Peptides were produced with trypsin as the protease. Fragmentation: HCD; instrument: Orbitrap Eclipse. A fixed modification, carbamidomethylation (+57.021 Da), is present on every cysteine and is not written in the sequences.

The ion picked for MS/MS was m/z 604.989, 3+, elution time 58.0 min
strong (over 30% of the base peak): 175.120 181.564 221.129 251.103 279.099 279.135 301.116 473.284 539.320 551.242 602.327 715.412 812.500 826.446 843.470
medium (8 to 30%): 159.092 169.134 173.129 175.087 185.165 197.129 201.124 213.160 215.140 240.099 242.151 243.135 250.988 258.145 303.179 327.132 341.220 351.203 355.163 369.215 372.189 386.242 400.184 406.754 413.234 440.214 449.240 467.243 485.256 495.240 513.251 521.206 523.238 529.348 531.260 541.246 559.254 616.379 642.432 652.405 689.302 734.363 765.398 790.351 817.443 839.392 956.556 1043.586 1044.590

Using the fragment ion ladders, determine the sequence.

The neutral mass calculated from the precursor m/z 604.989 and charge 3+ is 1811.945 Da.

We read the y series from the C-terminus, starting from water plus a proton (19.018):
y1 175.120: +156.102 = R
y2 303.179: +128.059 = Q
y? 473.284: +170.105 = possibly A + V, or G + L/I
y? 602.327: +129.043 = E
y? 715.412: +113.085 = L/I
y? 843.470: +128.058 = Q
y? 956.556: +113.086 = L/I
y? 1043.586: +87.030 = S
Last y ion to MH+: 769.37 = unidentified residues

b series, N-terminal residue first, counted from a proton (1.007):
b? 301.116: +300.109 = possibly H + Y, or N + W
b? 400.184: +99.068 = V

Joining the ladders at b 400.184 and y 1043.586: 370.19 = unidentified residues

That gives [gap 300.109]V[gap 370.19]SLQLE[gap 170.105]QR; these steps do not settle the rest. Mass does not tell L from I, so L stands for either.

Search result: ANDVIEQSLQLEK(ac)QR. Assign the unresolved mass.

The gap of 300.109 is AND, calculated 300.107.
The gap of 370.19 is IEQ, calculated 370.185.
The gap of 170.105 is K(ac), calculated 170.106.
The whole peptide comes to 1811.938 Da, against 1811.945 measured.

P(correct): 99%
Fragment matches:
y1+: 175.120
b3+: 301.116
y2+: 303.179
a4+: 372.189
b4+: 400.184
y6-H2O++: 413.234
y3+: 473.284
y4+: 602.327
y5+: 715.412
y6-NH3+: 826.446
b8-H2O+: 839.392
y6+: 843.470
y7+: 956.556
y8+: 1043.586
y8+ 13C: 1044.590